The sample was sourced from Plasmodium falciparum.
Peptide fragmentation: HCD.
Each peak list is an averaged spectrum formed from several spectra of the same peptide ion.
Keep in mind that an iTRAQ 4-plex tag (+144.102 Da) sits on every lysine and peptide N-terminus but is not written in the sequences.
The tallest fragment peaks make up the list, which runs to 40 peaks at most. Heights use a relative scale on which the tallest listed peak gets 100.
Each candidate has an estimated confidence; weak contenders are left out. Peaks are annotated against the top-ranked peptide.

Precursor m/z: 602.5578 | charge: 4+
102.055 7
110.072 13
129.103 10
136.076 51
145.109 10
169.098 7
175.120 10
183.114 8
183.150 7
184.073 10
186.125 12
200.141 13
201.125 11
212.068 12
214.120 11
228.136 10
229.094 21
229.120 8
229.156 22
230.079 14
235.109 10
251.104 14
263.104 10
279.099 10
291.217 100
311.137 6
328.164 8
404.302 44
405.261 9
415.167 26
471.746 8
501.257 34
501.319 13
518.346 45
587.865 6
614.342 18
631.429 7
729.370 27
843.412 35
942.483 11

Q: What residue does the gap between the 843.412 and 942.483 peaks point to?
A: The difference is 99.071, which corresponds to valine (V), residue mass 99.068.

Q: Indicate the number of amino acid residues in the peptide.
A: It has 18 residues.

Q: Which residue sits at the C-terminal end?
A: K, that is, lysine.

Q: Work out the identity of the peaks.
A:
- 291.217: y1
- 136.076: imm(Y)
- 518.346: y3
- 404.302: y2
- 843.412: b6
- 501.257: b3
- 729.370: b5
- 229.094: internal-NN
- 614.342: b4
- 251.104: internal-DY-CO
- 230.079: internal-DN
- 200.141: internal-NL-CO
- 501.319: y3-NH3
- 186.125: internal-NV-CO
- 942.483: b7
- 214.120: internal-NV
- 201.125: internal-LD-CO
- 145.109: intact tag
- 228.136: internal-NL
- 279.099: internal-DY
- 229.120: internal-LD
- 328.164: internal-NVN
- 631.429: y4

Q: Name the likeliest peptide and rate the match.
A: QNNLDNVNNVDYDNLNIK
Match confidence: secure